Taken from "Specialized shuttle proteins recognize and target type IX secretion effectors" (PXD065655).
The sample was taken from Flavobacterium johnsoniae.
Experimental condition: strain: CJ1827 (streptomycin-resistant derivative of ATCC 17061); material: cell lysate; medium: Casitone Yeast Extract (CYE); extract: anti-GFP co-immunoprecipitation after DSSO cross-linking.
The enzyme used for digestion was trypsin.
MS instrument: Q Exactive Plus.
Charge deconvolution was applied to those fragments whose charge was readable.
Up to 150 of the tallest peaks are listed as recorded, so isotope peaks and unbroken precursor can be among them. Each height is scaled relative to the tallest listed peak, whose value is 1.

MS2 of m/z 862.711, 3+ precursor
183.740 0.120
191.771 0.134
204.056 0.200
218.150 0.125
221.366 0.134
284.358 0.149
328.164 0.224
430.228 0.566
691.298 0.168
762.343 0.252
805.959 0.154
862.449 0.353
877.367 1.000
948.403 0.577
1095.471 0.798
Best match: GGTEYQM(ox)YSPFTLFADAC(cam)TPDAK, probability 0.90
PTMs: oxidation on M7 and carbamidomethylation on C18
Theoretical neutral mass: 2585.1090 Da
Explained intensity: 70%
Bonds covered: 7 of 22
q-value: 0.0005
Measured neutral mass: 2585.111 Da
Explained peaks: y8 at 877.367, y10 at 1095.471, y9 at 948.403, y4 at 430.228, y7 at 762.343, y6 at 691.298, y2 at 218.150